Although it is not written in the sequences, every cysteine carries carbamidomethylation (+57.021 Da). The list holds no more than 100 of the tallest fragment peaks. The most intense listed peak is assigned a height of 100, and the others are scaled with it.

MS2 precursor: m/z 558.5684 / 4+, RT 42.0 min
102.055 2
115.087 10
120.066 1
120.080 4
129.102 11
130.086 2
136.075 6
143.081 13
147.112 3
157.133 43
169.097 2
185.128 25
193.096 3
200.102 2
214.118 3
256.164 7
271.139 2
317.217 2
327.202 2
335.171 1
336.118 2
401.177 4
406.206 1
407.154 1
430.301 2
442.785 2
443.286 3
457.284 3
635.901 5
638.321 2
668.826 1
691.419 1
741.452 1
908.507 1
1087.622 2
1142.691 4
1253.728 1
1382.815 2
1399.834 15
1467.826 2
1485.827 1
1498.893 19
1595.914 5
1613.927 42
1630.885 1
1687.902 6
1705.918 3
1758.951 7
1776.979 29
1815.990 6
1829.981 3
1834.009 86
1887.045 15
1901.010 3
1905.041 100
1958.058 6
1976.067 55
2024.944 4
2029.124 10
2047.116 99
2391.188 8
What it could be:
1. ALAAAGYDVEKNNSRIKLGLK, low
2. ALAAAGYDVEKNNSRIKLGIK, low
The I/L forms fit the peaks equally well.
Matched peaks for the first candidate: 147.112 = y1 | 317.217 = y3 | 430.301 = y4 | 1142.691 = y10 | 635.901 = y11++ | 1399.834 = y12 | 1498.893 = y13 | 1613.927 = y14 | 1776.979 = y15 | 1834.009 = y16 | 1905.041 = y17 | 1976.067 = y18 | 2047.116 = y19 | 185.128 = b2 | 256.164 = b3 | 327.202 = b4 | 129.102 = y1-H2O | 130.086 = y1-NH3 | 1382.815 = y12-NH3 | 691.419 = y12-H2O++ | 1595.914 = y14-H2O | 1815.990 = y16-H2O | 908.507 = y16-H2O++ | 1887.045 = y17-H2O | 1958.058 = y18-H2O | 2029.124 = y19-H2O | 157.133 = a2 | 115.087 = int(AA-CO) | 143.081 = int(AA) | 200.102 = int(AAG) | 214.118 = int(AAA) | 271.139 = int(AAAG) | 336.118 = int(GYD) | 407.154 = int(AGYD) | 102.055 = Imm-E | 136.075 = Imm-Y

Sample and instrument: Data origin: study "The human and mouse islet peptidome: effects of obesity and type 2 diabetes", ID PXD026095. The study covers Homo sapiens and Mus musculus. Digestion: none; peptides measured without protease treatment. Acquired on Q Exactive.